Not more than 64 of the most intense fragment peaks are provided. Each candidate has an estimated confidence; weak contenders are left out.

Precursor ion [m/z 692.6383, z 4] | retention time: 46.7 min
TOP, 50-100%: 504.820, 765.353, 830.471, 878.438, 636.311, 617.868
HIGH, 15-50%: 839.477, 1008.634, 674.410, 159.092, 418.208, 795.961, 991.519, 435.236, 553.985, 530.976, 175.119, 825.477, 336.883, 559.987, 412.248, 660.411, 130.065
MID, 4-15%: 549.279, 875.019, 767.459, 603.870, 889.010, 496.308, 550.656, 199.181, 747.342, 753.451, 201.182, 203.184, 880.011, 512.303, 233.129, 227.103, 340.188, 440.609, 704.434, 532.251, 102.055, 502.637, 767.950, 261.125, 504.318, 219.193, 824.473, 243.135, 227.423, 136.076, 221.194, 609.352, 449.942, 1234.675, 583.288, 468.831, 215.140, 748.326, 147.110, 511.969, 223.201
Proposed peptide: [iTRAQ8plex]-RK[iTRAQ8plex]DPELWGSVLLESNPYR - 99%
Mods: an iTRAQ 8-plex tag on the N-terminus and an iTRAQ 8-plex tag on K2
Molecular formula: C111[13C]14H199N33[15N]2O35
Calculated monoisotopic mass: 2766.5278 Da
Precursor neutral mass: 2766.524 Da
Stretches of unproven order: R1-D3, P4-E5, P16-Y17
Matched peaks: 175.12 y1, 435.24 y3, 549.28 y4, 636.31 y5, 765.35 y6, 878.44 y7, 991.52 y8, 1008.63 b3, 504.82 b3(2+), 336.88 b3(3+), 617.87 b5(2+), 412.25 b5(3+), 674.41 b6(2+), 449.94 b6(3+), 767.46 b7(2+), 511.97 b7(3+), 795.96 b8(2+), 530.98 b8(3+), 839.48 b9(2+), 559.99 b9(3+), 889.01 b10(2+), 418.21 y3-NH3, 532.25 y4-NH3, 747.34 y6-H2O, 748.33 y6-NH3, 496.31 b3-NH3(2+), 609.35 b5-NH3(2+), 830.47 b9-H2O(2+), 880.01 b10-H2O(2+), 215.14 int EL-CO, 227.10 int PE, 233.13 int PY-CO, 243.14 int EL, 261.13 int PY, 340.19 int PEL, 583.29 int PELWG, 102.06 imm. E, 136.08 imm. Y, 159.09 imm. W, 512.30 b7(3+) isotope

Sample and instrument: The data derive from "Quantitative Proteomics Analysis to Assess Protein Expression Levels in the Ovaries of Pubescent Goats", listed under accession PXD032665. The sample was sourced from Capra hircus. Experimental condition: strain: Anhui white goat; material: ovary; itraq mix: prepubertal and pubertal ovaries. Enzyme: trypsin. Analysis was carried out on Q Exactive HF.